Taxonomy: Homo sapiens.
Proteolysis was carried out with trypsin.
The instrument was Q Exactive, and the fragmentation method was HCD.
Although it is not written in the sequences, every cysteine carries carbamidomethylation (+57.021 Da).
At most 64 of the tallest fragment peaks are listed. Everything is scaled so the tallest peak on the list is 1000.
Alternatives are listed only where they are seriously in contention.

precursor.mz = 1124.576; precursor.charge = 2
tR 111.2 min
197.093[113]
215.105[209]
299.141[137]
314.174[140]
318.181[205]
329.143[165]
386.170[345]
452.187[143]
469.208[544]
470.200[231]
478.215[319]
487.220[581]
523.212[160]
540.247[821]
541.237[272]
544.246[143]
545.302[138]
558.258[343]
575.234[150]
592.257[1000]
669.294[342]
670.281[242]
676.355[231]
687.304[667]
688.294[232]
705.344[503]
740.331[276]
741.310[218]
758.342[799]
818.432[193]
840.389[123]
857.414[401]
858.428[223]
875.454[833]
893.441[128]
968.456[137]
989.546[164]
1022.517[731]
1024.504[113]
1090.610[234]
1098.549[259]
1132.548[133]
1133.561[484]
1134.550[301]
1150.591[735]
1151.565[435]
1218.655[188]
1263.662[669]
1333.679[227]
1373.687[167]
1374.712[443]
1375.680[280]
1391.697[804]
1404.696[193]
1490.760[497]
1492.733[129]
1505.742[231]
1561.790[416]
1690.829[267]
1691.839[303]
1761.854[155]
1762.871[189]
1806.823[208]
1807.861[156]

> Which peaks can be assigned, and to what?
318.181  y3 +GNK
478.215  y4 +C
592.257  y5 +N
705.344  y6 +I
818.432  y7 +L
875.454  y8 +G
1022.517  y9 +F
1150.591  y10 +Q
1263.662  y11 +I
215.105  b2 +[Acetyl]-TA
329.143  b3 +N
386.170  b4 +G
487.220  b5 +T
558.258  b6 +A
687.304  b7 +E
758.342  b8 +A
857.414  b9 +V
1098.549  b11 +QI
1373.687  b13 +QF
575.234  y5-17
858.428  y8-17
1133.561  y10-17
1374.712  y12-17
197.093  b2-18
469.208  b5-18
470.200  b5-17
540.247  b6-18
541.237  b6-17
669.294  b7-18
670.281  b7-17
740.331  b8-18
741.310  b8-17
840.389  b9-17
968.456  b10-17

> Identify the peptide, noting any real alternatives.
[Acetyl]-TANGTAEAVQIQFGLINCGNK (prob. 99%)

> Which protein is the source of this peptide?
Fascin (FSCN1, Q16658), residues 2 to 22.

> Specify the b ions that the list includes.
b2, b3, b4, b5, b6, b7, b8, b9, b11 and b13.

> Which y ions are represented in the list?
y3, y4, y5, y6, y7, y8, y9, y10 and y11.